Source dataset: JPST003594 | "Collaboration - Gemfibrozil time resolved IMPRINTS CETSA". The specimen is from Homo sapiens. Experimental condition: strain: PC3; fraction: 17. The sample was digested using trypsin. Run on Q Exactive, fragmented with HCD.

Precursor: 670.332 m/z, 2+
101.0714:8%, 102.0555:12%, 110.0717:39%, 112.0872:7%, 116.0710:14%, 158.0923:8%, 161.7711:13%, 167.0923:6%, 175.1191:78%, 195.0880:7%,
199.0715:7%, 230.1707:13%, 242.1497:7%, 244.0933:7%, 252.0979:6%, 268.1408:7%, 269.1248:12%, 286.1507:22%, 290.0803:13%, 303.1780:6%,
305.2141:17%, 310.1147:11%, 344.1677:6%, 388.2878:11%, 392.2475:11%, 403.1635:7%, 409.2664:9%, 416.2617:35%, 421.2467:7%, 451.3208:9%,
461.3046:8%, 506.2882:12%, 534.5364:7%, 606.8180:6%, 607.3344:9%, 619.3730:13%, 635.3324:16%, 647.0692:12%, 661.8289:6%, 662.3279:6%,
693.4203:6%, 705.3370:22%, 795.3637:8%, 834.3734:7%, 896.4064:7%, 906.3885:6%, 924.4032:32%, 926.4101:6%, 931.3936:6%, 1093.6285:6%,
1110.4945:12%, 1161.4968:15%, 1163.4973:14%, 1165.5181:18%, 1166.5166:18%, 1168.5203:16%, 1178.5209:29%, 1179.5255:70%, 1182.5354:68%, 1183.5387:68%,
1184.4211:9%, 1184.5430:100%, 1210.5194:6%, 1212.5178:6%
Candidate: [TMTpro]-SNEC[Carbamidomethyl]ELQR (firm, 99%)
PTMs: a TMTpro tag on the N-terminus and carbamidomethylation on C4 | Formula: C47[13C]7H91N15[15N]2O20S | Calculated monoisotopic mass: 1338.6523 Da | Explained intensity: 32% | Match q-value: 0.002 | Organism: Homo sapiens | Observed mass: 1338.649 Da | Termini: one end was not made by the enzyme
Matched peaks: 101.0714 is imm. Q | 102.0555 is imm. E | 112.0872 is imm. R-NH3 | 158.0923 is y1-NH3 | 175.1191 is y1 | 286.1507 is y2-NH3 | 303.1780 is y2 | 305.2141 is intact tag | 344.1677 is y5-H2O^2+ | 392.2475 is b1 | 403.1635 is internal C[Carbamidomethyl]EL | 416.2617 is y3 | 506.2882 is b2 | 607.3344 is a3 | 635.3324 is b3 | 705.3370 is y5 | 795.3637 is b4 | 834.3734 is y6 | 896.4064 is a5 | 906.3885 is b5-H2O | 924.4032 is b5 | 931.3936 is y7-NH3